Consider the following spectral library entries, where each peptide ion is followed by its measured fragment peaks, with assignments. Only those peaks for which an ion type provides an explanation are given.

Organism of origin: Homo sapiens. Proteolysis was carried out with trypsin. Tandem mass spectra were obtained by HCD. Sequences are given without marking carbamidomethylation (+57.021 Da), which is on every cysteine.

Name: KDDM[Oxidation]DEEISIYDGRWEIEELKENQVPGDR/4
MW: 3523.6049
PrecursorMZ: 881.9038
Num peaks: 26
175.117 35 y1
244.127 9 b2
359.153 13 b3
427.190 12 y4-NH3
444.216 100 y4
521.763 10 y9^2+
522.263 10 y9^2+ 13C
543.284 32 y5
671.343 18 y6
685.676 12 y17^3+
750.260 10 b6
785.383 34 y7
865.902 17 p-CH4SO^4+
877.646 17 p-NH3^4+
877.901 23 p-NH3^4+ 13C
879.297 13 b7
914.422 48 y8
992.381 14 b8
1042.518 22 y9
1120.975 13 b18^2+
1158.537 13 y19-NH3^2+
1176.995 10 b19-NH3^2+
1185.501 14 b19^2+
1192.489 10 b10
1242.045 15 b20^2+
1267.608 23 y11-NH3
P(correct): 99%